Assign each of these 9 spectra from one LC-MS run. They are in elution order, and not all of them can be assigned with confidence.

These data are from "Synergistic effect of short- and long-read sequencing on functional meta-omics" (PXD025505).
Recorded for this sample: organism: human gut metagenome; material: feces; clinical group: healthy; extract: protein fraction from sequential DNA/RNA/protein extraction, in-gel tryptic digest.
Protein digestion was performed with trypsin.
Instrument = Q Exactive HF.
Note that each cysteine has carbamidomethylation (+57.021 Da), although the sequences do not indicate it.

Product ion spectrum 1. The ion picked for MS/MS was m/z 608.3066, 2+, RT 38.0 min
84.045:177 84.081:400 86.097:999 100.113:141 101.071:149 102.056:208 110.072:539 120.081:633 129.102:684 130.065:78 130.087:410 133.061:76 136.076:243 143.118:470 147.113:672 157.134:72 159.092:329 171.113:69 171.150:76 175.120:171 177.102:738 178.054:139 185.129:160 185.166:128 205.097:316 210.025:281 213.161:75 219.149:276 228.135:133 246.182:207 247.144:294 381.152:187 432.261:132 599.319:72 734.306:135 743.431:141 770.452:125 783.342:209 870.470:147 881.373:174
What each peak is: imm Q-NH3 (84.045), imm K-NH3 (84.081), imm L/I (86.097), imm Q (101.071), imm H (110.072), y1-H2O (129.102), y1-NH3 (130.087), y1 (147.113), imm W (159.092), y2 (246.182), b3 (381.152), y3 (432.261), y7-CH4SO (770.452), b7 (783.342)
Top hit: DQHM[+15.9949]AIAWVK as its M+1 isotope
Certainty: low, 60%
Neutral mass: 1214.599 Da (M+1 peak)

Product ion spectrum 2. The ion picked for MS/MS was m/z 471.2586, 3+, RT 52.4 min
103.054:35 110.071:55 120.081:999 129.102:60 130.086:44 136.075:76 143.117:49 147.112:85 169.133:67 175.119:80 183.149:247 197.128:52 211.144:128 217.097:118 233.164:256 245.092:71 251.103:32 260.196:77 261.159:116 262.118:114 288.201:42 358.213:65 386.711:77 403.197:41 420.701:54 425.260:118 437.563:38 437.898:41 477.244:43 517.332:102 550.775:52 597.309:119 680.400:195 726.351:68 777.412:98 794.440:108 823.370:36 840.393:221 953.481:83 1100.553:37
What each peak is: imm H (110.071), imm F (120.081), a2 (169.133), y1 (175.119), internal PL-CO (183.149), b2 (197.128), internal PL (211.144), internal LF-CO (233.164), internal LF (261.159), y2 (288.201), internal PLF (358.213), y7++ (420.701), y3 (425.260), y11+++ (437.563), y11+++ isotope (437.898), y8++ (477.244), y9++ (550.775), y5 (597.309), y6 (726.351), y7-NH3 (823.370), y7 (840.393), y8 (953.481), y9 (1100.553)
Top hit: VPLFINEGDHIR as its M+2 isotope
Certainty: high, 99%
Elemental formula: C64H100N18O18
Neutral mass: 1410.754 Da (M+2 peak)

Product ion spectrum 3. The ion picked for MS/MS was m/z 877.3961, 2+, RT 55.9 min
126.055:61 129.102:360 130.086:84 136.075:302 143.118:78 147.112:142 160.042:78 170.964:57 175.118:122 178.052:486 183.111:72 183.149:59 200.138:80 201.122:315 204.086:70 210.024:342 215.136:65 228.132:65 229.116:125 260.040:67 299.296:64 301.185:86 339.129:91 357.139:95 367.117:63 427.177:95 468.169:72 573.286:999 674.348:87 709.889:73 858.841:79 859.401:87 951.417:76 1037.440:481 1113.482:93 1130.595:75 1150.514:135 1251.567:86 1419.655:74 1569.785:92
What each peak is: y1-H2O (129.102), y1-NH3 (130.086), y1 (147.112), y2-H2O (200.138), a2 (201.122), b2 (229.116), y5 (573.286), y9 (1037.440), y10 (1150.514), y11 (1251.567)
Top hit: VEDGTTISDFDPEEAK as its M+1 isotope
Certainty: fairly high, 90%
Elemental formula: C74H113N17O32
Neutral mass: 1752.778 Da (M+1 peak)

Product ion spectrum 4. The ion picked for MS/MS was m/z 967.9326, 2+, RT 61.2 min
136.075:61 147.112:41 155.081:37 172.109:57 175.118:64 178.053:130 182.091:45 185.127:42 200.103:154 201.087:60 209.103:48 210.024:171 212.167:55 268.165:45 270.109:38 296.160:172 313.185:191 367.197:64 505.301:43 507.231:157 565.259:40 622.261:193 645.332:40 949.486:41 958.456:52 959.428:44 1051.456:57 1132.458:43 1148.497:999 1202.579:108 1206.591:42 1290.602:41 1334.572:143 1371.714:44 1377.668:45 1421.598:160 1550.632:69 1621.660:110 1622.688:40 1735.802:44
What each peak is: a2 (172.109), y1 (175.118), b2-H2O (182.091), internal AI (185.127), b2 (200.103), internal AE (201.087), b3-NH3 (296.160), b3 (313.185), b4-NH3 (367.197), y4 (507.231), y5 (622.261), y9 (1051.456), y10 (1148.497), y11 (1334.572), y12 (1421.598), y13 (1550.632), y14 (1621.660)
Top hit: QAIAESWPNSLDDTCAR as its M+1 isotope
Certainty: fairly high, 85%
Elemental formula: C80H124N24O30S
Neutral mass: 1933.851 Da (M+1 peak)

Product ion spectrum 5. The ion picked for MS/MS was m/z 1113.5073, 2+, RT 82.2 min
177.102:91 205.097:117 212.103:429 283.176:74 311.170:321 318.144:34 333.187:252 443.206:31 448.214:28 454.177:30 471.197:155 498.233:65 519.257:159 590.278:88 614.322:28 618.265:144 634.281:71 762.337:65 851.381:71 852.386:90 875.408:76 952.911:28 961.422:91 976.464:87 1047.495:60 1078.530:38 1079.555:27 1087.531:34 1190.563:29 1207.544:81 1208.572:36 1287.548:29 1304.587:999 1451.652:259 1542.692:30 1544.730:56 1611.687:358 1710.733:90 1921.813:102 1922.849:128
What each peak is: a2 (177.102), b2 (205.097), internal PN (212.103), internal VPN (311.170), y3 (333.187), y4 (448.214), internal PNVC (471.197), b5-NH3 (498.233), y5 (519.257), b6 (614.322), internal PNVCF (618.265), y6 (634.281), y7 (762.337), y8 (875.408), y17-NH3++ (952.911), y17++ (961.422), y9 (976.464), y10 (1047.495), y11 (1207.544), y12-NH3 (1287.548), y12 (1304.587), y13 (1451.652), y14 (1611.687), y15 (1710.733)
Top hit: GFVPNVCFPCATLQDADTGR as its M+1 isotope
Certainty: fairly high, 95%
Elemental formula: C95H145N27O31S2
Neutral mass: 2225.000 Da (M+1 peak)

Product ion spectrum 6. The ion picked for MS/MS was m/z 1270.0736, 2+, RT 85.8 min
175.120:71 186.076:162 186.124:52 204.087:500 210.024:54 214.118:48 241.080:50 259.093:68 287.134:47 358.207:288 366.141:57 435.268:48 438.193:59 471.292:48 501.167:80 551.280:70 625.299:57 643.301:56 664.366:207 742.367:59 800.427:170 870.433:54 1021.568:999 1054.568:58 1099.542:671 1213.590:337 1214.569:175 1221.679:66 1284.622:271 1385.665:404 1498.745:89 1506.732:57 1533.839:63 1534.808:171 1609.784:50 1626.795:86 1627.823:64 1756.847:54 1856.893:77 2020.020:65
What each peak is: y1 (175.120), internal TAN (287.134), y3 (435.268), b4-H2O (501.167), y6 (800.427), y9 (1099.542), y10 (1213.590), y11 (1284.622), y12 (1385.665), y13 (1498.745), y14-NH3 (1609.784), y14 (1626.795), y16 (1856.893)
Top hit: EMEEYTEQLTANPSDYTTFIR as its M+1 isotope
Certainty: high, 98%
Elemental formula: C110H164N26O41S
Neutral mass: 2538.133 Da (M+1 peak)

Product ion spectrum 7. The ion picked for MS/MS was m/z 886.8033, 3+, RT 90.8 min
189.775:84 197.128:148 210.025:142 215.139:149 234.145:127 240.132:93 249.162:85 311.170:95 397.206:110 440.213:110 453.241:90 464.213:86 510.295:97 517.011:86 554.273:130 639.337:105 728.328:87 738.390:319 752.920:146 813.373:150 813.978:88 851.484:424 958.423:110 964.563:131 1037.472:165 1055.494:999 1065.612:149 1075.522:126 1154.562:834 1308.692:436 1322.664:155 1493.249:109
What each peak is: a2 (215.139), y2 (234.145), y5-H2O++ (311.170), y3 (397.206), internal PVNE (440.213), y4 (510.295), y5 (639.337), y6 (738.390), y13++ (752.920), y7 (851.484), y8 (964.563), y9 (1065.612), y11 (1308.692)
Top hit: ELPAREEIDVPVNETLIVELYSK as its M+2 isotope
Certainty: fairly high, 85%
Alternatives: ELPAREEIDVPVN[+0.9840]ETLIVELYSK as its M+1 isotope (very low, 5%)
Elemental formula: C119H194N28O40
Neutral mass: 2657.388 Da (M+2 peak)

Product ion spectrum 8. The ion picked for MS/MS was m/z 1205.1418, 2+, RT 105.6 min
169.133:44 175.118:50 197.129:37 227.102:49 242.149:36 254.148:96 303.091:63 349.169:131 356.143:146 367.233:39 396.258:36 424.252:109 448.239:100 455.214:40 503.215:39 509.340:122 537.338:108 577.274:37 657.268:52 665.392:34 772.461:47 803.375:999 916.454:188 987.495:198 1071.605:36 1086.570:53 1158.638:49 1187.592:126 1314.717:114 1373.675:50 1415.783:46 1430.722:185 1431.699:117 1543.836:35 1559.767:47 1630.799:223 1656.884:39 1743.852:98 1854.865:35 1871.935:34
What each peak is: internal PV-CO (169.133), internal PV (197.129), internal PE (227.102), internal LQ (242.149), internal GPV (254.148), y3 (349.169), internal PEE (356.143), internal LGPV (367.233), a5 (396.258), b5 (424.252), y4 (448.239), internal PEEV (455.214), a6 (509.340), b6 (537.338), y5 (577.274), internal PEEVSD (657.268), b7 (665.392), y7 (803.375), y8 (916.454), y9 (987.495), y10 (1086.570), y11 (1187.592), y12 (1373.675), y13 (1430.722), y14 (1559.767), y15 (1630.799), y16 (1743.852), y17 (1871.935)
Top hit: GLGPVLQIAEGWTVALPEEVSDK as its M+1 isotope
Certainty: high, 99%
Elemental formula: C109H174N26O35
Neutral mass: 2408.269 Da (M+1 peak)

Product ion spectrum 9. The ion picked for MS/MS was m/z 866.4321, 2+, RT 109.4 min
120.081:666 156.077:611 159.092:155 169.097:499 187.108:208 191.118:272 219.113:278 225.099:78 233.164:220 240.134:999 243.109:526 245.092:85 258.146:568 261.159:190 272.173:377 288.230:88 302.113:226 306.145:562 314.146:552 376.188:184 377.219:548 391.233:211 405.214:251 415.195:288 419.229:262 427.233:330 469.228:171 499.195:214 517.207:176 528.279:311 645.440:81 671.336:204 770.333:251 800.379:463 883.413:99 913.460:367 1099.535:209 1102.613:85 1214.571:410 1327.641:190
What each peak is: imm F (120.081), y1 (156.077), imm W (159.092), b2-H2O (169.097), b2 (187.108), internal AF-CO (191.118), internal AF (219.113), y2-H2O (225.099), internal FI-CO (233.164), b3-H2O (240.134), y2 (243.109), b3 (258.146), internal FI (261.159), internal DW (302.113), internal SAF (306.145), y3 (314.146), internal FID (376.188), a4 (377.219), b4 (405.214), internal IDW (415.195), internal SAFI (419.229), y4 (427.233), y5 (528.279), y6 (671.336), y7 (800.379), y8 (913.460), y9 (1099.535), y10 (1214.571), y11 (1327.641)
Top hit: VSAFIDWIEE[+14.0157]TIASH
Certainty: fairly high, 90%
Elemental formula: C80H118N18O25
Neutral mass: 1730.850 Da